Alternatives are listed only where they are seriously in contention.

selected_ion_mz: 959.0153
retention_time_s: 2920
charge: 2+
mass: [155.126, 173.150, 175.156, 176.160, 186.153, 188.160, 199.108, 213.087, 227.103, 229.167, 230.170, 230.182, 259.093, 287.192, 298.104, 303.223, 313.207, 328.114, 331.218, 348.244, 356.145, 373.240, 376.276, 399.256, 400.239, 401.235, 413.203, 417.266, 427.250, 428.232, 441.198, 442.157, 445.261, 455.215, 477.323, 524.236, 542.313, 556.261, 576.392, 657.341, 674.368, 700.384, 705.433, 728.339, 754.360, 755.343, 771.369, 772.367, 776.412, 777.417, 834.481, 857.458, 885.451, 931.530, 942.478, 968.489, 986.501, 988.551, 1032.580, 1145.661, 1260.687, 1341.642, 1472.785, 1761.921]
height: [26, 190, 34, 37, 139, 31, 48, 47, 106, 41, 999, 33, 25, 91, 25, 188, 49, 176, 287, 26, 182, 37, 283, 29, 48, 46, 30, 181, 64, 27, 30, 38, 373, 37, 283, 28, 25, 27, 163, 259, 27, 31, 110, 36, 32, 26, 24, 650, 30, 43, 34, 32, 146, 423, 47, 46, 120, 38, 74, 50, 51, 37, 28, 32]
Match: (+229.16)-TNPDDLTPEEVTK(+229.16)
ID confidence: very strong
Molecular formula: C77[13C]8H139N17[15N]2O30 | Calculated monoisotopic mass: 1916.0144 Da | Mass error: +0.8 ppm | Share of listed intensity explained: 82% | Backbone bonds with an ion: 12 of 12 | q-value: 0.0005 | Observed mass: 1916.016 Da
Peak labels:
199.108 internal-TP
213.087 internal-PD
227.103 internal-PE
230.170 whole tag
259.093 internal-EE
303.223 a1
328.114 internal-PDD
331.218 b1
356.145 internal-PEE
376.276 y1
417.266 a2
427.250 b2-H2O
428.232 b2-NH3
441.198 internal-PDDL
442.157 internal-NPDD
445.261 b2
455.215 internal-PEEV
477.323 y2
542.313 b3
556.261 internal-PEEVT
576.392 y3
657.341 b4
705.433 y4
754.360 b5-H2O
755.343 b5-NH3
772.367 b5
834.481 y5
857.458 a6
885.451 b6
931.530 y6
968.489 b7-H2O
986.501 b7
1032.580 y7
1145.661 y8
1260.687 y9
1341.642 b10

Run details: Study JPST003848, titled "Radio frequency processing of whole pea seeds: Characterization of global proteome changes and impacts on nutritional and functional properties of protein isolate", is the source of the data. Organism of origin: Lathyrus oleraceus subsp. oleraceus. Recorded for this sample: material: seed protein isolate. Cleaved with trypsin. Spectra from Q Exactive, fragmentation method HCD.